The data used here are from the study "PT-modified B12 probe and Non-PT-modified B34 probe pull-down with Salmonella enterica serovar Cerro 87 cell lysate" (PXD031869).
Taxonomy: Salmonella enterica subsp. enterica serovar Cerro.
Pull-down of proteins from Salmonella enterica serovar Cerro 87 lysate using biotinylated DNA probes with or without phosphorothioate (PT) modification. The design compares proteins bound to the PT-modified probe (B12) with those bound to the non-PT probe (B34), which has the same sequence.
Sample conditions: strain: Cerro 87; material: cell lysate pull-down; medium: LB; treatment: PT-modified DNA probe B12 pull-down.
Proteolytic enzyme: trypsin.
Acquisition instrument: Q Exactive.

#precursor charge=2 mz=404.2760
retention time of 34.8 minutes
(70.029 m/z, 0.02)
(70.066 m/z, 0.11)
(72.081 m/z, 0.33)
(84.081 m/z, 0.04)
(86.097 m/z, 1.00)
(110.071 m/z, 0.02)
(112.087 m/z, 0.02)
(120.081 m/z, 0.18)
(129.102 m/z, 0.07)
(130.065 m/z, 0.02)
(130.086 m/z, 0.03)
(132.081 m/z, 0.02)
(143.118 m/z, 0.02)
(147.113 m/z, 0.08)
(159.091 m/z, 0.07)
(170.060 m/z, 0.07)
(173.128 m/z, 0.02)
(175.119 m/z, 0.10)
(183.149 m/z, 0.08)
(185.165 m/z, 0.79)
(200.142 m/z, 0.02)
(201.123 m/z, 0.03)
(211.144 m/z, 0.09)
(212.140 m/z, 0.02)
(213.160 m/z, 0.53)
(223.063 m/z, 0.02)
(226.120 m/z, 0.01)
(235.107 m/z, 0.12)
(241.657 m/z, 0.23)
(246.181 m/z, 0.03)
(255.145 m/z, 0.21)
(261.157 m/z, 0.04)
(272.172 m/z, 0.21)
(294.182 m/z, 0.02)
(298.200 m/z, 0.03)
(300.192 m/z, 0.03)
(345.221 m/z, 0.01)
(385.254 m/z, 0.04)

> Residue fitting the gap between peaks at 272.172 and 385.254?
The peaks are 113.082 apart, matching leucine or isoleucine (L/I) with residue mass 113.084.

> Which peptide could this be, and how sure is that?
LVLPIPR - 0.95

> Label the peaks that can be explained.
70.066 -> immonium P; 72.081 -> immonium V; 86.097 -> immonium L/I; 112.087 -> immonium R-NH3; 175.119 -> y1; 183.149 -> internal LP-CO; 185.165 -> a2; 211.144 -> internal LP; 213.160 -> b2; 241.657 -> y4^2; 255.145 -> y2-NH3; 272.172 -> y2; 298.200 -> y5^2; 385.254 -> y3

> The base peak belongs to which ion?
The signal at m/z 86.097 corresponds to immonium L/I, namely the immonium ion of leucine or isoleucine.

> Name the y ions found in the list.
y1, y2, y3, y4 and y5.

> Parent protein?
Protoheme IX biogenesis protein HemY (hemY, A0A3V7DH38), residues 299 to 305; it is shared, with other genes numbering 2.